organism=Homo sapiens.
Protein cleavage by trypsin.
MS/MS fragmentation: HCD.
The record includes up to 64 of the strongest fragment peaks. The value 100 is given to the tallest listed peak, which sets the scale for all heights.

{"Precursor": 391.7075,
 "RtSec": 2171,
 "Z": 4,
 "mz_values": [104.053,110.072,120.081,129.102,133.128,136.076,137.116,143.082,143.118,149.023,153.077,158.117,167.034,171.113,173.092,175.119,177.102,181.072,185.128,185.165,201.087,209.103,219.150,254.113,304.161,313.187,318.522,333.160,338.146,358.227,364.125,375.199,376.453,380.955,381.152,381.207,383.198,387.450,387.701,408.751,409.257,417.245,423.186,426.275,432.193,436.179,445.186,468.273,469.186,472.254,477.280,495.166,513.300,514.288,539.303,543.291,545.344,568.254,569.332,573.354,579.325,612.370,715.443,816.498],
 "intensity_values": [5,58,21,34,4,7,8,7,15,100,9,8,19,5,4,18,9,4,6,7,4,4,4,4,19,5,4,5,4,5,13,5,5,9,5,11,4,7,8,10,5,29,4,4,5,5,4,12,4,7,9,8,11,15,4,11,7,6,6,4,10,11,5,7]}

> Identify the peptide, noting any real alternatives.
  (+43.01)-HAEMVHTGLKLER | almost certain, 99%

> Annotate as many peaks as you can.
Imm-M: 104.053
Imm-H: 110.072
a1: 153.077
y1: 175.119
b1: 181.072
y2: 304.161
y8^3: 318.522
y6^2: 358.227
b3: 381.152
b10^3: 383.198
precursor-NH3^4: 387.450
precursor-NH3^4 13C: 387.701
y7^2: 408.751
y3: 417.245
y8-H2O^2: 468.273
y8^2: 477.280
y4: 545.344
y6: 715.443
y7: 816.498

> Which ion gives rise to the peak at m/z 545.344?
Identity of m/z 545.344: y4 - the last 4 residues (KLER), charge 1+.

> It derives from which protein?
Adenylyl cyclase-associated protein 1 (CAP1, Q01518), residues 72 to 84.

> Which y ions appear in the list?
y1, y2, y3, y4, y6, y7 and y8.